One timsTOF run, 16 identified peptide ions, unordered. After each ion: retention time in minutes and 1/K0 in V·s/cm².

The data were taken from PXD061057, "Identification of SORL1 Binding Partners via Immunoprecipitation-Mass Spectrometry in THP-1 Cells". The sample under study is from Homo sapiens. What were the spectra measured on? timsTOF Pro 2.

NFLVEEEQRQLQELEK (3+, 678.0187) RT 52.3 min; 1/K0 = 0.835
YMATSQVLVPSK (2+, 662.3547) RT 35.2 min; 1/K0 = 0.937
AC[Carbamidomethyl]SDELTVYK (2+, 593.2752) RT 27.8 min; 1/K0 = 0.859
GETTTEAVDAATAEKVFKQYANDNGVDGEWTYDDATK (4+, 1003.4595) RT 59.1 min; 1/K0 = 1.052
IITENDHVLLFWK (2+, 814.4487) RT 55.2 min; 1/K0 = 1.067
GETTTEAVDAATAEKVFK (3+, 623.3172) RT 39.8 min; 1/K0 = 0.885
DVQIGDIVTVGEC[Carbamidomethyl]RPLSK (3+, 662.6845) RT 50.9 min; 1/K0 = 0.885
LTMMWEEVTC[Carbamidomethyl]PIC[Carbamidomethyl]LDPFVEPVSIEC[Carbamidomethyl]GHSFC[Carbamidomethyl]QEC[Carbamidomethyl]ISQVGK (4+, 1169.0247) RT 67.6 min; 1/K0 = 1.047
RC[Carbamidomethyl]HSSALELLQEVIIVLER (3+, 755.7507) RT 68.8 min; 1/K0 = 0.894
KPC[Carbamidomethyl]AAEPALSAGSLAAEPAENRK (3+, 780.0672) RT 30.3 min; 1/K0 = 1.038
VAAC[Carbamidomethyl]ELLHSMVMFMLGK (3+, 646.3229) RT 69.2 min; 1/K0 = 0.833
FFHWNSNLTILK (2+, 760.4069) RT 54.4 min; 1/K0 = 1.021
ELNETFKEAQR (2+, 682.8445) RT 37.3 min; 1/K0 = 0.966
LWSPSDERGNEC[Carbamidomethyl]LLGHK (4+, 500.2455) RT 35.4 min; 1/K0 = 0.786
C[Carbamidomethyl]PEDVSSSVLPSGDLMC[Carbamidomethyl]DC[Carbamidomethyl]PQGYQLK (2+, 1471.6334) RT 56.3 min; 1/K0 = 1.355
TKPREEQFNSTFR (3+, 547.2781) RT 18.7 min; 1/K0 = 0.770